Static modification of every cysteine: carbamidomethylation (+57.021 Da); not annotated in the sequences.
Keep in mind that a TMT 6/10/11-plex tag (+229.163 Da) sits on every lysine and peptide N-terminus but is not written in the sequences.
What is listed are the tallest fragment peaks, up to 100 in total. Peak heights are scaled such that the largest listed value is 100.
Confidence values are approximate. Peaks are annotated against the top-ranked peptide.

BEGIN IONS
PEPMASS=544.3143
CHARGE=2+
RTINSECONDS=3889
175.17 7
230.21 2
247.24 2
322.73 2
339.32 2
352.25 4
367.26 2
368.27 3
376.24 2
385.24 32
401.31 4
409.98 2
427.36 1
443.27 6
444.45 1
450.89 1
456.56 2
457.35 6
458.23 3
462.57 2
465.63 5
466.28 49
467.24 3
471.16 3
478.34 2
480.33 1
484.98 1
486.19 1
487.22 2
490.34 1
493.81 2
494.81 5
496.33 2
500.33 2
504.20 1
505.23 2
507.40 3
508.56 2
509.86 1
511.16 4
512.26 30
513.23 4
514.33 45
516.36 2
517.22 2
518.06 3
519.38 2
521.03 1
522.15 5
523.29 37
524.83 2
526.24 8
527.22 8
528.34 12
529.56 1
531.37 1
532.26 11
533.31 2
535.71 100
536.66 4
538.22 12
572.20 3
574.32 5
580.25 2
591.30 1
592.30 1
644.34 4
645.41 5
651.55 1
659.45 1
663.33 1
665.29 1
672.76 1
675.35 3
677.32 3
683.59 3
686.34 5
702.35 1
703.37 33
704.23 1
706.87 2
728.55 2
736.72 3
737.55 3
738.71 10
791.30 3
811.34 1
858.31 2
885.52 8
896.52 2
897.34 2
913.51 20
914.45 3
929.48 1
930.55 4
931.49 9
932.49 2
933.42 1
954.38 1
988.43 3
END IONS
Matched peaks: 175.17 [y1] | 385.24 [y3] | 514.33 [y4] | 645.41 [y5] | 443.27 [b2] | 574.32 [b3] | 703.37 [b4] | 913.51 [b6] | 367.26 [y3-H2O] | 368.27 [y3-NH3] | 686.34 [b4-NH3] | 675.35 [a4] | 885.52 [a6] | 535.71 [p-H2O++] | 444.45 [b2 M+1] | 704.23 [b4 M+1] | 914.45 [b6 M+1]
Possible sequences:
#1 GRMEPIR (0.85)
#2 another sequence or form (0.15)
PTMs: only the fixed ones | Calculated monoisotopic mass: 1086.6171 Da | Bonds covered: 4 of 6 | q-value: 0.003 | Residues the ladder does not order: G1-R2, P5-I6

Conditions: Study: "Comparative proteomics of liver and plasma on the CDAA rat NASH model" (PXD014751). The sample was prepared from Rattus norvegicus. Recorded for this sample: strain: Han Wistar (RjHan:WI); time: 12 weeks on diet; diet: CDAA and CSAA animals mixed in one TMT plex. The enzyme used for digestion was trypsin. Fragmentation: CID; instrument: Orbitrap Fusion Lumos. Fragment m/z values are accurate only to about 0.5.